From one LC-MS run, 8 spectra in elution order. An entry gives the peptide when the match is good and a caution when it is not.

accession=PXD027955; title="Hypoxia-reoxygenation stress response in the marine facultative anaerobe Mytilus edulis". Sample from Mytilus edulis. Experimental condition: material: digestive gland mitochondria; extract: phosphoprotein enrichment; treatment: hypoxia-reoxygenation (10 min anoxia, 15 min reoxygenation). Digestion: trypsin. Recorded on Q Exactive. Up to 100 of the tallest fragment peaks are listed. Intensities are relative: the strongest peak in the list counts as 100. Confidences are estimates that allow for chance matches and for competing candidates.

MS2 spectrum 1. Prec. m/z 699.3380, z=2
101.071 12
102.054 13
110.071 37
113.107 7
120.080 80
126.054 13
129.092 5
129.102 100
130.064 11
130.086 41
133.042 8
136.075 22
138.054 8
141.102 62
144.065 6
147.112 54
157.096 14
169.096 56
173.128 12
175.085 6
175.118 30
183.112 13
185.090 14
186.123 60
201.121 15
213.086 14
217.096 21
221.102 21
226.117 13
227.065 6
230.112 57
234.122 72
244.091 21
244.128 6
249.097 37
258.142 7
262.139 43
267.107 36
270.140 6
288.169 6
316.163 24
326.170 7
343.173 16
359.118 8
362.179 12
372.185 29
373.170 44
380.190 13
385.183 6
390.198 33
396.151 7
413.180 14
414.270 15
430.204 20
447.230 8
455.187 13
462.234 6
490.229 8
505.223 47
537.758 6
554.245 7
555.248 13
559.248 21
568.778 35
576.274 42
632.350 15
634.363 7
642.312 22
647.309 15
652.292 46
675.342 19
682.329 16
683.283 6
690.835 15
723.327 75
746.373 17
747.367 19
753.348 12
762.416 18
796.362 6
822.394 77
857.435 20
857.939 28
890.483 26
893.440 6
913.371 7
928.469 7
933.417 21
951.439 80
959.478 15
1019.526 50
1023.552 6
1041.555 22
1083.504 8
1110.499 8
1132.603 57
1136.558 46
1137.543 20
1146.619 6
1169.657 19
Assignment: NFK[Carbamidomethyl]EVAFDQDK
Estimated confidence: 75%
Neutral mass: 1396.661 Da
Annotation: 101.071 = immonium Q, 102.054 = immonium E, 120.080 = immonium F, 129.102 = y1-H2O, 130.086 = y1-NH3, 147.112 = y1, 234.122 = a2, 244.091 = internal DQ, 244.128 = y2-H2O, 262.139 = y2, 359.118 = internal DQD, 372.185 = y3-H2O, 373.170 = y3-NH3, 390.198 = y3, 430.204 = b3-NH3, 447.230 = b3, 462.234 = internal FK[Carbamidomethyl]E, 505.223 = y4, 559.248 = b4-NH3, 576.274 = b4, 642.312 = y10++, 652.292 = y5, 675.342 = b5, 723.327 = y6, 746.373 = b6, 822.394 = y7, 893.440 = b7, 933.417 = y8-H2O, 951.439 = y8, 1136.558 = y9

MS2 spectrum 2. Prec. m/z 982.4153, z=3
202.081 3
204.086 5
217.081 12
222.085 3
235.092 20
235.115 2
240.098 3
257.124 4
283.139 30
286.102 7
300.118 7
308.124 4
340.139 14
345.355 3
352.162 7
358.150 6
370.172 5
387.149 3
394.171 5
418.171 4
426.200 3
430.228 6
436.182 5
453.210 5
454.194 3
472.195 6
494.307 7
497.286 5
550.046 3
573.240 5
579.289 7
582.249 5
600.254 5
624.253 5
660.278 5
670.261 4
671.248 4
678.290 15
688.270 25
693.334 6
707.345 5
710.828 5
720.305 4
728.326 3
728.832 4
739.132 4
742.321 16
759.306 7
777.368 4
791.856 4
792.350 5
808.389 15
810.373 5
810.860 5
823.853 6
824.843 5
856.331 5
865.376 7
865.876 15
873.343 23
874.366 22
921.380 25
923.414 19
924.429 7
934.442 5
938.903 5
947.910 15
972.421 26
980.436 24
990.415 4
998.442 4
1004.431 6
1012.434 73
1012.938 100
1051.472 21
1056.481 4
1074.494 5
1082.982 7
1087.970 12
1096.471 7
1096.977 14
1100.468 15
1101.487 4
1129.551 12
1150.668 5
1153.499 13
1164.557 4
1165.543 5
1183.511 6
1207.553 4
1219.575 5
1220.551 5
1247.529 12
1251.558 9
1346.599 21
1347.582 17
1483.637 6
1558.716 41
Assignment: HGYNTDANVQM[Oxidation]VHYTFEPANSTESSE selected as M+1
Estimated confidence: 99%
Matched intensity: 56%; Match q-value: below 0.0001; Species: Mytilus edulis; Neutral mass: 2944.224 Da (M+1 peak)
Annotation: 202.081 = internal NS, 217.081 = y2-H2O, 235.092 = y2, 283.139 = internal PAN, 340.139 = b3-H2O, 358.150 = b3, 370.172 = internal PANS, 436.182 = internal GYNT, 472.195 = b4, 573.240 = b5, 624.253 = b11++, 670.261 = b6-H2O, 671.248 = b6-NH3, 688.270 = b6, 742.321 = b13++, 759.306 = b7, 823.853 = b14++, 856.331 = b8-NH3, 865.376 = b15-H2O++, 865.876 = b15-H2O++ 13C, 873.343 = b8, 874.366 = b15++, 921.380 = y9, 938.903 = b16-H2O++, 947.910 = b16++, 972.421 = b9, 1012.434 = b17++, 1012.938 = b17++ 13C, 1087.970 = b19-NH3++, 1096.471 = b19++, 1096.977 = b19++ 13C, 1100.468 = b10, 1153.499 = b20++, 1183.511 = b11-CH4SO, 1483.637 = b13

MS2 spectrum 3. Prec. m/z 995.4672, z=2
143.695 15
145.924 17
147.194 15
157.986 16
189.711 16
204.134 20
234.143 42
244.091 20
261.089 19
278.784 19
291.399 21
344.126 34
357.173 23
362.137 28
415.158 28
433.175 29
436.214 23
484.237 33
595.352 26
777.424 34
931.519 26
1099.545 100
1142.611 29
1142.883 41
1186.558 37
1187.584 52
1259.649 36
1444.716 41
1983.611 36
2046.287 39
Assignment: METALEQSPYGQAVSYSK selected as M+1
Estimated confidence: 90%
Matched intensity: 38%; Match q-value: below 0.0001; Neutral mass: 1988.920 Da (M+1 peak)
Annotation: 234.143 = y2, 261.089 = b2, 344.126 = b3-H2O, 362.137 = b3, 415.158 = b4-H2O, 433.175 = b4, 484.237 = y4, 1099.545 = y10, 1186.558 = y11

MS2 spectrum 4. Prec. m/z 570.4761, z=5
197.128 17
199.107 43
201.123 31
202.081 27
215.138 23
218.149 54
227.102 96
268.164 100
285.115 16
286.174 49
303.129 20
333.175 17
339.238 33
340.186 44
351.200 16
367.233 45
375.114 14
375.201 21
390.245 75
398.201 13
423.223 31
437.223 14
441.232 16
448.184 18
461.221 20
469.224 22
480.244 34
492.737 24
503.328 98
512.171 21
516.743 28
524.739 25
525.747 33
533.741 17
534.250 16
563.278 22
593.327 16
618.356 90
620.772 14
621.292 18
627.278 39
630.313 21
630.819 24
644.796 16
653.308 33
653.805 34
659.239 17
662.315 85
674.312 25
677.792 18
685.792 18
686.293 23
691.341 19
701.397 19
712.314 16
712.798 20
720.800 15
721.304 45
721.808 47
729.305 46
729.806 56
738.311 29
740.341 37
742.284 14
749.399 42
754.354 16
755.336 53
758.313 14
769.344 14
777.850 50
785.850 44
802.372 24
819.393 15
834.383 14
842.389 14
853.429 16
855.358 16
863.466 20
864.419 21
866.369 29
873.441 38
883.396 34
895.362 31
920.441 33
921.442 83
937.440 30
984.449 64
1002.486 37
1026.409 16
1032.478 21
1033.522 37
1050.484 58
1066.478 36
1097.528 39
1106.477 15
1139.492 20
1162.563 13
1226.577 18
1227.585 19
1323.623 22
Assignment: ISNTLM[Oxidation]HVFHSDGDLIEGDMDLSKR selected as M+2
Estimated confidence: 85%
Matched intensity: 26%; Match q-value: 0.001; Neutral mass: 2847.344 Da (M+2 peak)
Annotation: 201.123 = b2, 303.129 = internal SNT, 375.114 = internal SDGD, 375.201 = y6++, 390.245 = y3, 398.201 = b4-H2O, 461.221 = y8++, 503.328 = y4, 516.743 = y9-H2O++, 525.747 = y9++, 618.356 = y5, 630.313 = y11-NH3++, 630.819 = y11-NH3++ 13C, 749.399 = y6, 785.850 = b14++, 842.389 = b15++, 864.419 = y7, 921.442 = y8, 1032.478 = y9-H2O, 1050.484 = y9, 1106.477 = b20-NH3++, 1323.623 = y23++

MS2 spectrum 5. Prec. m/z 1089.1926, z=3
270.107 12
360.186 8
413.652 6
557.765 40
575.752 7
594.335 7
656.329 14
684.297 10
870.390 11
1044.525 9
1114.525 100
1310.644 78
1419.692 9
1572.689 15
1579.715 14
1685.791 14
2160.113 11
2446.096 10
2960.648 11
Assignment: NVLTQSWQEKEVENPGDPVPFSVHEQDR selected as M+1
Estimated confidence: 60%
Neutral mass: 3264.556 Da (M+1 peak)
Annotation: 270.107 = internal PGD, 557.765 = y9++, 684.297 = y5, 870.390 = y7, 1114.525 = y9, 1310.644 = y11, 1579.715 = y14, 1685.791 = b14

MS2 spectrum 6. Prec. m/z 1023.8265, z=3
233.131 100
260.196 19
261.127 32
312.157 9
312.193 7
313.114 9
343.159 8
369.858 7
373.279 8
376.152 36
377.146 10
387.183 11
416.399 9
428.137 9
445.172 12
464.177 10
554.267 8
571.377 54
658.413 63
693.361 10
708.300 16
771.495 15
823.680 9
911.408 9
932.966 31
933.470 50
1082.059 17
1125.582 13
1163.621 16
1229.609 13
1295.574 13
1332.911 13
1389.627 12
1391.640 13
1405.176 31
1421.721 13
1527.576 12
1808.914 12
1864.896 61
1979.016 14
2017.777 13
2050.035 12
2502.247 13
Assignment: M[Oxidation]IDSNQDSIAIGGDTN[Deamidated]EKDNYISPTILK
Estimated confidence: 80%
Runners-up: M[Oxidation]IDSNQDSIAIGGDTNEKDN[Deamidated]YISPTILK 5%
These differ only in where the modification sits.
Neutral mass: 3068.458 Da
Annotation for the leading candidate: 233.131 = a2, 260.196 = y2, 261.127 = b2, 312.157 = b3-CH4SO, 312.193 = internal PTI, 343.159 = internal IGGD, 373.279 = y3, 376.152 = b3, 445.172 = b4-H2O, 571.377 = y5, 658.413 = y6, 771.495 = y7, 933.470 = y17++, 1082.059 = y20++, 1125.582 = y21++, 1163.621 = y10, 1405.176 = y26++, 1808.914 = y16, 1979.016 = y18, 2050.035 = y19

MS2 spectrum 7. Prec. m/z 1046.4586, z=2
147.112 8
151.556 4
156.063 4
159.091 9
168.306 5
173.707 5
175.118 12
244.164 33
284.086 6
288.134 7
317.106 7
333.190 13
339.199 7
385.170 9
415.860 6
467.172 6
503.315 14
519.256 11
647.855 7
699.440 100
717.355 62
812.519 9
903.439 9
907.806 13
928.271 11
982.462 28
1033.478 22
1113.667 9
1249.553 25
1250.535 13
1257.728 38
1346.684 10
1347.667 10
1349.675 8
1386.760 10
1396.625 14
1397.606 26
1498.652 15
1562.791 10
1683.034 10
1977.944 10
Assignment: ASFC[Carbamidomethyl]QTFSEMNAPTGEWK selected as M+1
Estimated confidence: 85%
Matched intensity: 29%; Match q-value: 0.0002; Neutral mass: 2090.903 Da (M+1 peak)
Annotation: 147.112 = y1, 159.091 = immonium W, 288.134 = b3-H2O, 333.190 = y2, 385.170 = internal PTGE, 519.256 = y4, 717.355 = y6, 1033.478 = y9, 1249.553 = y11, 1396.625 = y12

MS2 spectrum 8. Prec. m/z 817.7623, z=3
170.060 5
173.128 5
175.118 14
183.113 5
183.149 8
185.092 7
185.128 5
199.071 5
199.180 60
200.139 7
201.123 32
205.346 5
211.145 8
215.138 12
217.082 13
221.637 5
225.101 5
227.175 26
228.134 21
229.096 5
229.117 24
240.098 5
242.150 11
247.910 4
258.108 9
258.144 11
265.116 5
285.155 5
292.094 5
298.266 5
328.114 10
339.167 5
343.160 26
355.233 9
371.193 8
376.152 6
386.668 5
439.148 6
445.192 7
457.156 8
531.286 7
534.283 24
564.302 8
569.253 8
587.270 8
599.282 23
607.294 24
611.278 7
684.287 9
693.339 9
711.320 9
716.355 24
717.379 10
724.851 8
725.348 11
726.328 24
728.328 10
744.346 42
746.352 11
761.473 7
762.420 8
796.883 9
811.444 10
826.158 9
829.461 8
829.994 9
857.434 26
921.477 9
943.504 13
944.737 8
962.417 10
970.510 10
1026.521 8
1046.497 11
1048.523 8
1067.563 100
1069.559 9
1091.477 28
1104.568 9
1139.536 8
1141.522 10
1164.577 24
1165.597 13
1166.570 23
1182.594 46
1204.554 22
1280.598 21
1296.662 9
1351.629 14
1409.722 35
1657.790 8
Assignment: IIQESEIDINIDPILHTAC[Carbamidomethyl]QK selected as M+1
Estimated confidence: 90%
Matched intensity: 41%; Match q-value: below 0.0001; Species: Mytilus edulis; Neutral mass: 2450.265 Da (M+1 peak)
Annotation: 199.180 = a2, 227.175 = b2, 258.144 = y2-NH3, 343.160 = internal DIN, 355.233 = b3, 371.193 = internal IQE, 445.192 = internal SEID, 534.283 = y9++, 607.294 = y5, 726.328 = y6-H2O, 744.346 = y6, 857.434 = y7, 970.510 = y8, 1048.523 = y18++, 1067.563 = y9, 1164.577 = y10-H2O, 1182.594 = y10, 1409.722 = y12